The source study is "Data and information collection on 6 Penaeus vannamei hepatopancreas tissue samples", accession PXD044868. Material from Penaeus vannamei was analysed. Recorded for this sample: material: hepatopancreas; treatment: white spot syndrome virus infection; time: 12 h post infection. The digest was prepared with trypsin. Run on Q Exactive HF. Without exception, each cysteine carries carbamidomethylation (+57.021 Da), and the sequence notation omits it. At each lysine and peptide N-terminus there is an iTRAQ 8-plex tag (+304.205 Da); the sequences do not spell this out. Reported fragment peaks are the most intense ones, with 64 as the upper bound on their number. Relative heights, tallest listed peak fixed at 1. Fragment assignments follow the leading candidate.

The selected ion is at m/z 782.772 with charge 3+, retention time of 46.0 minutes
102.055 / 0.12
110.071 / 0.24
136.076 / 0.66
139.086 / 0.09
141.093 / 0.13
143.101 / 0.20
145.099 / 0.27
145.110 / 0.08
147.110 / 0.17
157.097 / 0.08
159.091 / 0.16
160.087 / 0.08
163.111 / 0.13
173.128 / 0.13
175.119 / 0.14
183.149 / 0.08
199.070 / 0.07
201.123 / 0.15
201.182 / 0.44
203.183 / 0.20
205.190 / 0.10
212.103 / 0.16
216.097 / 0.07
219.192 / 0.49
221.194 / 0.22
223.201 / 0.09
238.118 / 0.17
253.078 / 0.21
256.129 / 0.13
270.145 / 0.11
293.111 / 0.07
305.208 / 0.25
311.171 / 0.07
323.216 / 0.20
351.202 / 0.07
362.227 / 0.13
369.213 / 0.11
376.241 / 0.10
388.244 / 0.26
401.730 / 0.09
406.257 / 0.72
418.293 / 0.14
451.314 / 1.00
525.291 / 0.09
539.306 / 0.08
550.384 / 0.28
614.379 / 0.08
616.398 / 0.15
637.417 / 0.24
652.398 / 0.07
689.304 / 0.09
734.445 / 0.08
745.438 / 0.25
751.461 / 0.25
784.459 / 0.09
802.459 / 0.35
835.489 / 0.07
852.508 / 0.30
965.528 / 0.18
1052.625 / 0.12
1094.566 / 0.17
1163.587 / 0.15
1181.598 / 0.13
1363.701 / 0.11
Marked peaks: y1 +K at 451.314; y2 +V at 550.384; y3 +S at 637.417; y4 +N at 751.461; y5 +T at 852.508; y7 +SL at 1052.625; b1 +T at 406.257; b3 +PL at 616.398; b4 +E at 745.438; b5 +G at 802.459; b6 +Y at 965.528; b7 +E at 1094.566; b8 +S at 1181.598; y5-NH3 at 835.489; b8-H2O at 1163.587; b10-H2O at 1363.701; internal SL-CO at 173.128; internal SL at 201.123; internal TN at 216.097; internal YE at 293.111; Imm-E at 102.055; Imm-Y at 136.076
Candidate peptides: {"TPLEGYESLSLTNSVK": "confident"}
Bonds covered: 13 of 15 | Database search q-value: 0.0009 | Precursor neutral mass: 2345.294 Da | Order not shown by the fragments: P2-L3, S10-L11